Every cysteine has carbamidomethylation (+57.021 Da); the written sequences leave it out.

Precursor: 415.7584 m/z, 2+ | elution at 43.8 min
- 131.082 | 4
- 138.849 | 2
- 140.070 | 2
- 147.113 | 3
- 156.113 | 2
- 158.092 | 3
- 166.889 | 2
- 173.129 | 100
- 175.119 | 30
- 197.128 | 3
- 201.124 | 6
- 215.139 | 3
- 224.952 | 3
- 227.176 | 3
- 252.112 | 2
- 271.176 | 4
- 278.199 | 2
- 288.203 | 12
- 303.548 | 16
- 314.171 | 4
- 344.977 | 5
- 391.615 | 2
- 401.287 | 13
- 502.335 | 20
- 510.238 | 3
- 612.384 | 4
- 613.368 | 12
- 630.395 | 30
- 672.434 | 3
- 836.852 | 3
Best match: SLQTLLR
Probability correct: 0.99
Modified residues: none
Error: +0.1 ppm
Explained intensity: 81%
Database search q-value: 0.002
Termini: one end was not made by the enzyme
Residues whose order the peaks leave open: S1-L2
Fragment matches:
  175.119 y1
  288.203 y2
  401.287 y3
  502.335 y4
  630.395 y5
  201.124 b2
  158.092 y1-NH3
  271.176 y2-NH3
  612.384 y5-H2O
  613.368 y5-NH3
  173.129 a2
  197.128 internal TL-H2O
  215.139 internal TL
  227.176 internal LL

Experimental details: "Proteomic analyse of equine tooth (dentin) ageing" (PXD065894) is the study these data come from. Organism(s): Equus caballus. The sample: material: dentin. Proteolysis: trypsin. The experiment used Q Exactive HF as its mass spectrometer.